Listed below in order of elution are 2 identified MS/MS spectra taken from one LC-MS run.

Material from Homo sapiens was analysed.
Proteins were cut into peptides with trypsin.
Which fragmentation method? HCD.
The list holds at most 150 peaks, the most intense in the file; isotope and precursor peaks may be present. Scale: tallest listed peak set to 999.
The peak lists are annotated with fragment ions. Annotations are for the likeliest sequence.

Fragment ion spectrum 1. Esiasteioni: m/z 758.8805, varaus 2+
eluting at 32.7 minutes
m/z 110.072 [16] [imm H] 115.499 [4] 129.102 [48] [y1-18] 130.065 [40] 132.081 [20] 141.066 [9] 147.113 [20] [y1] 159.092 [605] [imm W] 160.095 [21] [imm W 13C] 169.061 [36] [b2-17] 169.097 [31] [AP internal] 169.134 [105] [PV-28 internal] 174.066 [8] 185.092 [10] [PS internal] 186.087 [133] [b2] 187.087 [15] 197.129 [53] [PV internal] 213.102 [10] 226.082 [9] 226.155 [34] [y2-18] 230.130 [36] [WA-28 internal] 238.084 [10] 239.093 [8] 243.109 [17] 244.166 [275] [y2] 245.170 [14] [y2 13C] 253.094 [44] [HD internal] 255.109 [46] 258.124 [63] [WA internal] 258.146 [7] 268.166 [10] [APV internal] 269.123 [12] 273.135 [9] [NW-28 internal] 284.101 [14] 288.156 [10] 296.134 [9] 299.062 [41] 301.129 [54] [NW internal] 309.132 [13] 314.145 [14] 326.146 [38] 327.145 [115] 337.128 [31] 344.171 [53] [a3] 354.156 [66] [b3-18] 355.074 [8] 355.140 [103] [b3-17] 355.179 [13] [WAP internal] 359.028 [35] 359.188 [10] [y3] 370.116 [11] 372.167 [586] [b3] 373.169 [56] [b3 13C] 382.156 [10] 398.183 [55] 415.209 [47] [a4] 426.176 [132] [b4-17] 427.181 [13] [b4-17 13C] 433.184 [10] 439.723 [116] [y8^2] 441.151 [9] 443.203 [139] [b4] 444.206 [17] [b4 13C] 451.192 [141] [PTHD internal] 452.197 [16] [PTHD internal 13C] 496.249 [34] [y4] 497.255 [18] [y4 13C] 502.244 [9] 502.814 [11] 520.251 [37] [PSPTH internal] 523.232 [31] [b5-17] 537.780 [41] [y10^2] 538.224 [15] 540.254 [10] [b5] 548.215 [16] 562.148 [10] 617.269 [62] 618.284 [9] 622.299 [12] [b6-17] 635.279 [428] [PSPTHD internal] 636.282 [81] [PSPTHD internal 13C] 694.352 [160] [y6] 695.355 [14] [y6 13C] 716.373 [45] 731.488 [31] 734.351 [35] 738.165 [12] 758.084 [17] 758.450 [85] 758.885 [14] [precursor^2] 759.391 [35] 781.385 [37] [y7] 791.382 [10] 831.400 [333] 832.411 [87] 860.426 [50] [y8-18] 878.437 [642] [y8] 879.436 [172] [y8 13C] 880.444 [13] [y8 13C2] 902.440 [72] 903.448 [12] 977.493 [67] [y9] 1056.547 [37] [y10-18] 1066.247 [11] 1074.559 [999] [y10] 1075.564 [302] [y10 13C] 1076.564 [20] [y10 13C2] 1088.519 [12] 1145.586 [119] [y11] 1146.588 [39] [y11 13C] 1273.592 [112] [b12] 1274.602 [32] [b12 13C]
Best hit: ANWAPVPSPTHDPK
Conf.: 99%

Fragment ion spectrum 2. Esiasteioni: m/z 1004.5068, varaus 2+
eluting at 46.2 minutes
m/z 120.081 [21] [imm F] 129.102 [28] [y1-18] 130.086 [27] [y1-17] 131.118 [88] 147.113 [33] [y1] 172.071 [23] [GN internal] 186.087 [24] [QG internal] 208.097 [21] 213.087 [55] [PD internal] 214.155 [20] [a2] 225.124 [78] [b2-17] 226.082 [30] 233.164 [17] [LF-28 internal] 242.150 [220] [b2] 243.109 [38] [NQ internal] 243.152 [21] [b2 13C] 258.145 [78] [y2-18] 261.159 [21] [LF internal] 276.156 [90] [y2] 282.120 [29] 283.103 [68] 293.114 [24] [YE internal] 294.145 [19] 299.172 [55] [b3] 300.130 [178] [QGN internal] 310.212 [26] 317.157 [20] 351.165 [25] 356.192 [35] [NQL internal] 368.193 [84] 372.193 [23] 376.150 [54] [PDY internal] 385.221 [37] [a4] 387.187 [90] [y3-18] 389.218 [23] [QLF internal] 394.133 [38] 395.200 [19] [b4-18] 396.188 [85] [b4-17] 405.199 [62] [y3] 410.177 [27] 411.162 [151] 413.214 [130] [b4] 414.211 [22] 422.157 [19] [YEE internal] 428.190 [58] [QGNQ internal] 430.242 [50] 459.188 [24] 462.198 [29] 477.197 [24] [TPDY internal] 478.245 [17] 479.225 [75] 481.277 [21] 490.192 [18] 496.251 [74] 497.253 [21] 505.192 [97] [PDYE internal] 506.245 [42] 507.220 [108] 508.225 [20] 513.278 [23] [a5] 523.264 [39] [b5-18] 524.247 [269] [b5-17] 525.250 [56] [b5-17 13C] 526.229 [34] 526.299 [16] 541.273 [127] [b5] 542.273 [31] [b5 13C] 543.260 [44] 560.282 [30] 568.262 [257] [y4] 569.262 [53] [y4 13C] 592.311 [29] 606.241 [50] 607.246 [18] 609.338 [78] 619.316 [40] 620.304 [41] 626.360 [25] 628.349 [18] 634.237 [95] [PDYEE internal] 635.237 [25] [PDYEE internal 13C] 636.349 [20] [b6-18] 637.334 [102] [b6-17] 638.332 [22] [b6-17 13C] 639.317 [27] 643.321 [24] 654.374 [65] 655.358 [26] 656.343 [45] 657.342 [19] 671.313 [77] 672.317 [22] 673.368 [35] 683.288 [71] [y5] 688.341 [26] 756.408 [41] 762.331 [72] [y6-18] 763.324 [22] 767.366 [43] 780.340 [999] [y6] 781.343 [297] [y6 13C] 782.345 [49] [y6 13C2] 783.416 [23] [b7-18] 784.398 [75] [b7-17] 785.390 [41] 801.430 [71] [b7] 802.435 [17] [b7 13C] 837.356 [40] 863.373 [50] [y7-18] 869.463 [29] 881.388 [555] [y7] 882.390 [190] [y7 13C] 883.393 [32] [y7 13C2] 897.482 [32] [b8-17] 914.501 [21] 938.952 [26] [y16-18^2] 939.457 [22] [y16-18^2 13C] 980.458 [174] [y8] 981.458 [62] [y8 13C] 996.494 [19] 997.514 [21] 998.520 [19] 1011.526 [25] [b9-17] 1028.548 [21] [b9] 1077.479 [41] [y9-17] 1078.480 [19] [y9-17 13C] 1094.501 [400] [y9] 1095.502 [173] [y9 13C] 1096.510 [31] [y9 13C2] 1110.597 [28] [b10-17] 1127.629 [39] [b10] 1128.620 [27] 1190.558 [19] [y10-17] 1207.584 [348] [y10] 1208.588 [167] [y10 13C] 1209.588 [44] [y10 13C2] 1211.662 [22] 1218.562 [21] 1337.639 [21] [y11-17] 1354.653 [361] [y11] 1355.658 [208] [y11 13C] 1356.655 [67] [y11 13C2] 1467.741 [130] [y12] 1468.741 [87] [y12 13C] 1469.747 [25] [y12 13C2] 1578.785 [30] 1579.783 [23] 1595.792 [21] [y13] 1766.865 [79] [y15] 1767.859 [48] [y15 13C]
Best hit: IQGNQLFLNVTPDYEEK
Conf.: 99%